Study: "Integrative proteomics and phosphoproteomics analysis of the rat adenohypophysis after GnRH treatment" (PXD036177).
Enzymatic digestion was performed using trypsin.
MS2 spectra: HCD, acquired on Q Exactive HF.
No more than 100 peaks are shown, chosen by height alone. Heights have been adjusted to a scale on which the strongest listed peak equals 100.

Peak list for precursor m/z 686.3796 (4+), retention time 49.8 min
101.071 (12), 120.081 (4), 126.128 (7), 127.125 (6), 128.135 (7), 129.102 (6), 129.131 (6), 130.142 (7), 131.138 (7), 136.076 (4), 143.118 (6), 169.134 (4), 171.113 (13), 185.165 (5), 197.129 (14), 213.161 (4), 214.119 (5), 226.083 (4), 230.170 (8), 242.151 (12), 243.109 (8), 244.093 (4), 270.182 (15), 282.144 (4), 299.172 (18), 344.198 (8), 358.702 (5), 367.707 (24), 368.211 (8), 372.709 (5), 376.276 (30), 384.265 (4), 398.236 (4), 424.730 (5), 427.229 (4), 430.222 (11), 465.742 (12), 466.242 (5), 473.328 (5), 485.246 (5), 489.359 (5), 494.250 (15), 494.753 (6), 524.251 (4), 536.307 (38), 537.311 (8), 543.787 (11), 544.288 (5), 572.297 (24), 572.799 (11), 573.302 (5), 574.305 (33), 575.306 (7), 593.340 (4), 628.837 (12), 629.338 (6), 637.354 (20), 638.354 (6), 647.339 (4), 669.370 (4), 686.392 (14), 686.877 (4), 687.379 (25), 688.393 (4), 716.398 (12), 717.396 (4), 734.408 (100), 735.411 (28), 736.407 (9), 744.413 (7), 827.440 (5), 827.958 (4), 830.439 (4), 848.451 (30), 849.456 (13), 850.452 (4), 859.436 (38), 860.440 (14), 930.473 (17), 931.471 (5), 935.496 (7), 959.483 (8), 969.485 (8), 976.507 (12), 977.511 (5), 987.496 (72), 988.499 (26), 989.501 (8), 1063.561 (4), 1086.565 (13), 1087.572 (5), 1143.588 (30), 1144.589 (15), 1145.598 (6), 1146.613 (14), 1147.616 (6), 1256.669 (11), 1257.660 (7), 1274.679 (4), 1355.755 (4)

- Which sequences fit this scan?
  [TMT6plex]-TNELGDAGVGLVLQGLQNPTC[Carbamidomethyl]K[TMT6plex]
Reliability: confident, 99%

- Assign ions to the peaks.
  376.276 y1, 536.307 y2, 637.354 y3, 734.408 y4, 367.707 y4++, 848.451 y5, 424.730 y5++, 976.507 y6, 1146.613 y8, 1274.679 y9, 574.305 b3, 744.413 b5, 859.436 b6, 930.473 b7, 987.496 b8, 1086.565 b9, 1143.588 b10, 1256.669 b11, 716.398 y4-H2O, 358.702 y4-H2O++, 830.439 y5-H2O, 959.483 y6-NH3, 628.837 y9-H2O++, 969.485 b8-H2O, 143.118 int(LG-CO), 171.113 int(LG), 185.165 int(LV-CO), 213.161 int(LV), 214.119 int(GVG), 226.083 int(NE-H2O), 242.151 int(LQ), 243.109 int(QN), 244.093 int(NE), 270.182 int(VGL), 299.172 int(LQG), 427.229 int(QGLQ), 101.071 immonium Q, 230.170 tag ion, 126.128 tag reporter, 127.125 tag reporter, 128.135 tag reporter, 129.131 tag reporter, 130.142 tag reporter, 131.138 tag reporter, 368.211 y4++ iso1, 537.311 y2 iso1, 575.306 b3 iso1, 629.338 y9-H2O++ iso1, 638.354 y3 iso1, 717.396 y4-H2O iso1, 735.411 y4 iso1, 849.456 y5 iso1, 850.452 y5 iso2, 860.440 b6 iso1, 931.471 b7 iso1, 977.511 y6 iso1, 988.499 b8 iso1, 989.501 b8 iso2, 1087.572 b9 iso1, 1144.589 b10 iso1, 1145.598 b10 iso2, 1147.616 y8 iso1

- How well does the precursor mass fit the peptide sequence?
  m/z calculated: 686.3770. Resulting error: +3.8 ppm.

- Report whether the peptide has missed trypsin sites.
  There are none.

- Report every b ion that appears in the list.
  b3, b5, b6, b7, b8, b9, b10 and b11.